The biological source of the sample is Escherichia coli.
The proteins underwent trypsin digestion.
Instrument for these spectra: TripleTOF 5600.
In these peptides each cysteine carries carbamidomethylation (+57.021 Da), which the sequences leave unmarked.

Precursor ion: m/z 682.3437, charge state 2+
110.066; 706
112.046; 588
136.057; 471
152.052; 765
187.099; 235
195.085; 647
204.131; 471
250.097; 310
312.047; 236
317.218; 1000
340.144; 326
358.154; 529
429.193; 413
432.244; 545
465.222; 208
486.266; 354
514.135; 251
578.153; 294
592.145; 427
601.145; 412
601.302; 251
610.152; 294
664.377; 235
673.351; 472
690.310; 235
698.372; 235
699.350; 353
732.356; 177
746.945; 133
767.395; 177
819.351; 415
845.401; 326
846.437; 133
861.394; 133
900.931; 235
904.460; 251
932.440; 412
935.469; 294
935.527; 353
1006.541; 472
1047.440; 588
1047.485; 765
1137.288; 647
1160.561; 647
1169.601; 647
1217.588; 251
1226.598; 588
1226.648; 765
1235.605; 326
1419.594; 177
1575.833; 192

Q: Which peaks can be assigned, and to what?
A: b2+ = 195.085 | y2+ = 204.131 | y3+ = 317.218 | b3-H2O+ = 340.144 | b3+ = 358.154 | b4+ = 429.193 | y4+ = 432.244 | b6+ = 690.310 | b7+ = 819.351 | b8+ = 932.440 | y8+ = 935.469 | b9+ = 1047.440 | y10+ = 1169.601 | y11+ = 1226.598

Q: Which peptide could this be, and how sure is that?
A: HGYAFNELDLGK [high, 99%]

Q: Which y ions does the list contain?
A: y2, y3, y4, y8, y10 and y11.

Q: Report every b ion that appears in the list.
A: b2, b3, b4, b6, b7, b8 and b9.